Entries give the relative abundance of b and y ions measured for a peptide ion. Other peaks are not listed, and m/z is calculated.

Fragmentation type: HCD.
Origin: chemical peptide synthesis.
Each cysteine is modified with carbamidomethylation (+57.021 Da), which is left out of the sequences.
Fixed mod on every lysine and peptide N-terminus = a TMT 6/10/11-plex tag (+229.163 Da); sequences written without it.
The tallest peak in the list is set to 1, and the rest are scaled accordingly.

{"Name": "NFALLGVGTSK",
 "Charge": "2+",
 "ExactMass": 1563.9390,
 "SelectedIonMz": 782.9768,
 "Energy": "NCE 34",
 "mz": [344.213, 376.276, 463.308, 491.282, 562.319, 564.355, 621.377, 675.403, 720.445, 777.467, 788.487, 845.508, 890.551, 944.577, 1001.598, 1003.635, 1074.672, 1102.646, 1189.678, 1221.740],
 "RelativeIntensity": [0.37, 0.18, 0.27, 0.38, 0.63, 0.11, 0.69, 0.78, 0.19, 1.00, 0.70, 0.36, 0.49, 0.24, 0.06, 0.28, 0.21, 0.05, 0.04, 0.14],
 "ion": ["b1", "y1", "y2", "b2", "b3", "y3", "y4", "b4", "y5", "y6", "b5", "b6", "y7", "b7", "b8", "y8", "y9", "b9", "b10", "y10"]}

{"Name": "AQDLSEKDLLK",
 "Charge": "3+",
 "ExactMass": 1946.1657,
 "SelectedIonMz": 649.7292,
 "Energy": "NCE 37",
 "mz": [301.207, 376.276, 429.266, 489.360, 537.868, 544.293, 602.444, 615.858, 645.905, 657.377, 673.372, 702.447, 717.471, 729.914, 744.409, 759.961, 786.456, 823.990, 873.452, 1074.729, 1203.771, 1230.709, 1290.803, 1345.736, 1403.887],
 "RelativeIntensity": [0.30, 0.56, 0.17, 0.26, 0.26, 0.97, 0.59, 0.13, 0.17, 0.16, 1.00, 0.75, 0.21, 0.29, 0.11, 0.15, 0.25, 0.23, 0.15, 0.02, 0.02, 0.02, 0.05, 0.03, 0.01],
 "ion": ["b1", "y1", "b2", "y2", "y5^2+", "b3", "y3", "b7^2+", "y7^2+", "b4", "b8^2+", "y8^2+", "y4", "b9^2+", "b5", "y9^2+", "b10^2+", "y10^2+", "b6", "y5", "y6", "b7", "y7", "b8", "y8"]}

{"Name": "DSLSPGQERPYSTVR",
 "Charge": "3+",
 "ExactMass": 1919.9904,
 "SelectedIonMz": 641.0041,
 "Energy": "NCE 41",
 "mz": [175.119, 274.187, 345.197, 361.695, 375.235, 432.229, 439.746, 462.267, 504.267, 545.313, 568.296, 596.807, 600.315, 625.330, 632.345, 645.333, 688.849, 722.383, 730.373, 745.392, 773.889, 786.419, 788.908, 824.412, 873.947, 914.478, 1043.521],
 "RelativeIntensity": [0.87, 0.08, 0.28, 0.05, 0.02, 0.38, 0.17, 0.15, 0.05, 0.47, 0.05, 0.01, 0.21, 0.11, 1.00, 0.20, 0.11, 0.81, 0.09, 0.07, 0.21, 0.16, 0.72, 0.25, 0.14, 0.08, 0.08],
 "ion": ["y1", "y2", "b1", "y6^2+", "y3", "b2", "y7^2+", "y4", "y8^2+", "b3", "y9^2+", "y10^2+", "b9^2+", "y5", "b4", "y11^2+", "y12^2+", "y6", "b11^2+", "y13^2+", "b12^2+", "b6", "y14^2+", "b13^2+", "b14^2+", "b7", "b8"]}

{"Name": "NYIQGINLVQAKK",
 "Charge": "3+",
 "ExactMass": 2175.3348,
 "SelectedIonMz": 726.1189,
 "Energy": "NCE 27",
 "mz": [344.213, 367.270, 376.276, 402.789, 466.818, 507.276, 516.352, 572.895, 620.361, 629.916, 686.458, 714.969, 733.534, 748.419, 778.998, 804.571, 805.441, 835.540, 901.040, 917.072, 918.525, 932.629, 1031.698, 1032.568, 1244.720],
 "RelativeIntensity": [0.41, 0.26, 0.82, 0.38, 0.80, 0.51, 0.47, 0.31, 0.62, 0.58, 0.19, 0.97, 0.23, 0.55, 1.00, 0.47, 0.36, 0.50, 0.61, 0.52, 0.21, 0.84, 0.26, 0.30, 0.14],
 "ion": ["b1", "y2^2+", "y1", "y3^2+", "y4^2+", "b2", "y5^2+", "y6^2+", "b3", "y7^2+", "y8^2+", "y9^2+", "y2", "b4", "y10^2+", "y3", "b5", "y11^2+", "b12^2+", "y12^2+", "b6", "y4", "y5", "b7", "b9"]}

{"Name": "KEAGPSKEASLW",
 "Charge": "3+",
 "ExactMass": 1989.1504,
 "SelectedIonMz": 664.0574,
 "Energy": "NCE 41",
 "mz": [205.097, 294.218, 318.181, 358.739, 394.258, 422.768, 514.811, 587.428, 716.471, 757.961, 787.508, 793.479, 836.995, 844.529, 1028.614, 1203.657, 1274.694, 1403.737],
 "RelativeIntensity": [0.82, 0.20, 0.27, 1.00, 0.87, 0.63, 0.37, 0.54, 0.81, 0.79, 0.57, 0.55, 0.34, 0.55, 0.36, 0.56, 0.38, 0.34],
 "ion": ["y1", "b1^2+", "y2", "b2^2+", "b3^2+", "b4^2+", "b6^2+", "b1", "b2", "b8^2+", "b3", "b9^2+", "b10^2+", "b4", "b6", "y9", "y10", "y11"]}

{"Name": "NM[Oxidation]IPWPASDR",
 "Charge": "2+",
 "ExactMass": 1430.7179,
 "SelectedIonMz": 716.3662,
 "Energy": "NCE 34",
 "mz": [175.119, 290.146, 344.213, 377.178, 448.215, 491.249, 545.268, 604.333, 701.385, 731.347, 828.400, 887.465, 941.484, 1088.519, 1257.614],
 "RelativeIntensity": [1.00, 0.06, 0.39, 0.05, 0.03, 0.30, 0.24, 0.29, 0.03, 0.05, 0.68, 0.10, 0.10, 0.01, 0.02],
 "ion": ["y1", "y2", "b1", "y3", "y4", "b2", "y5", "b3", "b4", "y6", "y7", "b5", "y8", "y9", "b9"]}

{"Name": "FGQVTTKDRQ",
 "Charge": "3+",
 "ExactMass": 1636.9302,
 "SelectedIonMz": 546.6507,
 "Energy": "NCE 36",
 "mz": [147.076, 303.178, 377.239, 388.235, 418.204, 434.260, 438.759, 489.283, 538.817, 562.319, 602.846, 610.874, 631.357, 661.387, 668.387, 746.438, 762.435, 775.462, 863.482, 876.510, 977.558, 1076.626, 1261.706],
 "RelativeIntensity": [0.14, 1.00, 0.20, 0.03, 0.04, 0.13, 0.05, 0.23, 0.07, 0.60, 0.05, 0.18, 0.33, 0.18, 0.93, 0.01, 0.04, 0.02, 0.02, 0.02, 0.05, 0.01, 0.01],
 "ion": ["y1", "y2", "b1", "y4^2+", "y3", "b2", "y5^2+", "y6^2+", "y7^2+", "b3", "y8^2+", "b7^2+", "y9^2+", "b4", "b8^2+", "b9^2+", "b5", "y4", "b6", "y5", "y6", "y7", "y9"]}

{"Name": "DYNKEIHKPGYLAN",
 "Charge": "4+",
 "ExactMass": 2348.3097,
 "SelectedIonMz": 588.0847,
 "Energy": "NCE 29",
 "mz": [133.061, 204.098, 345.197, 453.587, 490.284, 554.806, 572.673, 611.348, 621.364, 624.031, 634.320, 669.047, 678.386, 679.877, 716.080, 739.759],
 "RelativeIntensity": [0.11, 0.04, 0.02, 0.04, 0.03, 0.25, 1.00, 0.09, 0.02, 0.03, 0.09, 0.06, 0.12, 0.04, 0.12, 0.10],
 "ion": ["y1", "y2", "b1", "b7^3+", "b4^2+", "b5^2+", "b8^3+", "b6^2+", "y9^2+", "b10^3+", "y6", "y13^3+", "b11^3+", "b7^2+", "b12^3+", "b13^3+"]}

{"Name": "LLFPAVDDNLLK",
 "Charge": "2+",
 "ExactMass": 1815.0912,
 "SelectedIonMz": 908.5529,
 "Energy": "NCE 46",
 "mz": [343.254, 376.276, 456.338, 489.360, 602.444, 603.407, 700.460, 716.487, 771.497, 831.514, 946.541, 1213.699],
 "RelativeIntensity": [1.00, 0.26, 0.57, 0.13, 0.04, 0.21, 0.02, 0.06, 0.05, 0.03, 0.02, 0.01],
 "ion": ["b1", "y1", "b2", "y2", "y3", "b3", "b4", "y4", "b5", "y5", "y6", "y9"]}

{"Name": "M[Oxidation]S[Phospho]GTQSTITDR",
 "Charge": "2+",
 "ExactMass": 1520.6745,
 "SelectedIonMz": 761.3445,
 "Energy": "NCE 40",
 "mz": [175.119, 290.146, 377.206, 391.194, 410.712, 504.278, 605.325, 692.357, 820.416, 921.464, 978.485],
 "RelativeIntensity": [1.00, 0.07, 0.06, 0.11, 0.02, 0.10, 0.09, 0.11, 0.10, 0.04, 0.27],
 "ion": ["y1", "y2", "b1", "y3", "y7^2+", "y4", "y5", "y6", "y7", "y8", "y9"]}

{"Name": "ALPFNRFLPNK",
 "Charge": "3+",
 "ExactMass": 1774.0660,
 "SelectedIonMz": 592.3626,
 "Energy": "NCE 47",
 "mz": [294.189, 301.207, 376.276, 414.291, 464.782, 490.319, 502.316, 511.344, 538.316, 587.371, 658.413, 681.398, 700.456, 737.940, 772.456, 847.524],
 "RelativeIntensity": [0.05, 1.00, 0.30, 1.00, 0.10, 0.19, 0.01, 0.04, 0.02, 0.48, 0.11, 0.04, 0.06, 0.01, 0.05, 0.03],
 "ion": ["y3^2+", "b1", "y1", "b2", "b6^2+", "y2", "y6^2+", "b3", "b7^2+", "y3", "b4", "y9^2+", "y4", "y10^2+", "b5", "y5"]}

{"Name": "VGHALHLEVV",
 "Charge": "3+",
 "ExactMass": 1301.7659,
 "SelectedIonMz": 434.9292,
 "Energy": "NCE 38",
 "mz": [118.086, 217.155, 262.163, 297.682, 329.239, 354.224, 386.260, 422.753, 479.295, 523.319, 543.817, 593.351, 594.356, 707.440, 844.499],
 "RelativeIntensity": [0.19, 0.09, 0.21, 0.34, 0.06, 0.15, 0.17, 1.00, 0.15, 0.24, 0.15, 0.03, 0.58, 1.00, 0.03],
 "ion": ["y1", "y2", "b3^2+", "b4^2+", "b1", "b5^2+", "b2", "b6^2+", "b7^2+", "b3", "b8^2+", "b9^2+", "b4", "b5", "b6"]}

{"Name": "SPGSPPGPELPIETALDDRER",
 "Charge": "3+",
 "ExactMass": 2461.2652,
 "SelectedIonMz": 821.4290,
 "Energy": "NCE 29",
 "mz": [175.119, 230.635, 288.148, 317.202, 460.263, 488.246, 558.308, 657.836, 714.378, 803.401, 809.435, 827.426, 904.463, 952.989, 1035.531, 1073.542, 1144.584, 1148.615, 1314.665, 1887.990],
 "RelativeIntensity": [0.17, 0.43, 0.60, 0.60, 0.13, 0.11, 0.38, 0.32, 0.33, 0.05, 0.18, 0.04, 0.11, 0.40, 0.23, 1.00, 0.23, 0.26, 0.06, 0.06],
 "ion": ["y1", "y3^2+", "y4^2+", "b1", "y3", "y8^2+", "b4", "y11^2+", "y12^2+", "y6", "b7", "y14^2+", "y16^2+", "y17^2+", "b9", "y20^2+", "b20^2+", "b10", "y11", "b17"]}